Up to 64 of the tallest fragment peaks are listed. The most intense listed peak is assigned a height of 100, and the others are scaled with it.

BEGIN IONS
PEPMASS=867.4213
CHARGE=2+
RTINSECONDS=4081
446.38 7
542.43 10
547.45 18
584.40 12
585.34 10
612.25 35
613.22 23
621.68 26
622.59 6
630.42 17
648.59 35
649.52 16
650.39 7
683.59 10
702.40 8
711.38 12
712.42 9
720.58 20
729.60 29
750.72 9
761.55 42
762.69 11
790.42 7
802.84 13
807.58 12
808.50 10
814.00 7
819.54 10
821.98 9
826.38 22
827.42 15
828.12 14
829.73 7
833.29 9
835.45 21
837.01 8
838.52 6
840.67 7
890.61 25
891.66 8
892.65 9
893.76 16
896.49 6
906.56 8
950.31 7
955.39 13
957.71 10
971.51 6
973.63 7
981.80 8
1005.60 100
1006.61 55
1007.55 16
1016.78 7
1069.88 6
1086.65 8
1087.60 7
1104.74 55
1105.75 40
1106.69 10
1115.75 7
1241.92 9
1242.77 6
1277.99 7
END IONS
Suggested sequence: EFTDHVDEITTTAVR, firm
PTMs: none
Chemical formula: C74H116N20O28
Calculated monoisotopic mass: 1732.8268 Da
Precursor error: +0.7 ppm
Intensity explained: 56%
Bond coverage: 8 of 14
Neutral mass: 1732.828 Da
Matched peaks:
m/z 446.38: y_4
m/z 547.45: y_5
m/z 621.68: y_11²⁺
m/z 630.42: b_5
m/z 648.59: y_6
m/z 649.52: y_6 M+1
m/z 711.38: b_6-H2O
m/z 729.60: b_6 or y_13²⁺
m/z 761.55: y_7
m/z 762.69: y_7 M+1
m/z 826.38: b_7-H2O
m/z 827.42: b_7-H2O M+1
m/z 890.61: y_8
m/z 891.66: y_8 M+1
m/z 973.63: b_8
m/z 1005.60: y_9
m/z 1006.61: y_9 M+1
m/z 1086.65: b_9
m/z 1104.74: y_10
m/z 1105.75: y_10 M+1
m/z 1241.92: y_11
m/z 1242.77: y_11 M+1

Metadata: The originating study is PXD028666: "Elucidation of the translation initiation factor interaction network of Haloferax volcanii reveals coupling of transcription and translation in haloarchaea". Organism(s): Haloferax volcanii. The study maps the protein-protein interaction network of archaeal translation initiation factors and RNA polymerase subunits in Haloferax volcanii. N-terminally His6-tagged baits were overproduced in deletion or wild-type strains, affinity isolated under high salt, and co-isolated proteins identified by LC-MS/MS, with DHFR-overproducing and empty-vector strains as negative controls, in three biological replicates. Conditions of this sample: material: cytoplasmic extract, nickel affinity eluate; extract: His6-tag co-affinity isolation, tryptic digest. The protein sample was treated with trypsin for digestion. Run on LTQ Orbitrap Velos, fragmented with CID. Low-resolution MS/MS; allow 0.5 m/z on fragment masses.